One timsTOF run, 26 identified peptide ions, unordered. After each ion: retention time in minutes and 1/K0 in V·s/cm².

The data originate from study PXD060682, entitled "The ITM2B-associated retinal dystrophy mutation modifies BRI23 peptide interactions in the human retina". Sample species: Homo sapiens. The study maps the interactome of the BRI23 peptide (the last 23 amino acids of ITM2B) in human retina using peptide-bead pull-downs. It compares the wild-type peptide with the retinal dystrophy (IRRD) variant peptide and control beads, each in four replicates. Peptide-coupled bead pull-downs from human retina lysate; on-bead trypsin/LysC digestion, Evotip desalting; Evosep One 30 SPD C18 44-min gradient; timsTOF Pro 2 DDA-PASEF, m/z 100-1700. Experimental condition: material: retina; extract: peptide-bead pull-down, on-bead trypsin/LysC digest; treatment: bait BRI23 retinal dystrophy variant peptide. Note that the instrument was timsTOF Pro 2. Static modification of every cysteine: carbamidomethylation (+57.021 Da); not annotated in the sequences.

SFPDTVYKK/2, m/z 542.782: 13.4 min, 1/K0 0.896
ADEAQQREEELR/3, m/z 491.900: 8.5 min, 1/K0 0.778
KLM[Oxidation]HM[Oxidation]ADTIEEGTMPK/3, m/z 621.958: 19.7 min, 1/K0 0.878
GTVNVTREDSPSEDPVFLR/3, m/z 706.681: 25.3 min, 1/K0 0.910
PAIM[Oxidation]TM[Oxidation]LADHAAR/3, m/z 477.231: 30.7 min, 1/K0 0.776
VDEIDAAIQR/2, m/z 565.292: 18.6 min, 1/K0 0.889
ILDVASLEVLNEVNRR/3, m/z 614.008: 37.6 min, 1/K0 0.933
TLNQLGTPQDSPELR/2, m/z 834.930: 21.5 min, 1/K0 1.078
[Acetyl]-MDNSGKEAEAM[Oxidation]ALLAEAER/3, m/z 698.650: 40.2 min, 1/K0 0.992
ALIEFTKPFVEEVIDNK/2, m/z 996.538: 41.0 min, 1/K0 1.221
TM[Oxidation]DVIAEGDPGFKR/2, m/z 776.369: 16.5 min, 1/K0 1.080
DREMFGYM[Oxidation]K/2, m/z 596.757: 20.2 min, 1/K0 0.912
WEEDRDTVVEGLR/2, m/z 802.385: 21.0 min, 1/K0 1.057
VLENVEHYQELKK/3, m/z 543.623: 14.8 min, 1/K0 0.831
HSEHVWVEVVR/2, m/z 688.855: 18.0 min, 1/K0 1.009
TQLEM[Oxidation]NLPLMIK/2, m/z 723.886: 39.5 min, 1/K0 1.038
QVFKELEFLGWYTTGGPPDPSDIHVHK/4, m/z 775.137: 39.1 min, 1/K0 0.958
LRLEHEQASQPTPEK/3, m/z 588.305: 8.8 min, 1/K0 0.897
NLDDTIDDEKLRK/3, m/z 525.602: 14.4 min, 1/K0 0.791
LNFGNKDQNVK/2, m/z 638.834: 10.5 min, 1/K0 0.957
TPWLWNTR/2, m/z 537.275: 32.3 min, 1/K0 0.877
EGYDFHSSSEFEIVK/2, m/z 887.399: 28.0 min, 1/K0 1.123
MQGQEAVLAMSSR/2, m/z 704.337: 21.8 min, 1/K0 0.983
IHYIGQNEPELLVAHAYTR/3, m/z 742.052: 29.7 min, 1/K0 1.026
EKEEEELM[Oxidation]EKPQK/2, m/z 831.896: 9.7 min, 1/K0 1.055
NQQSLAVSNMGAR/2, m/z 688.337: 14.9 min, 1/K0 0.983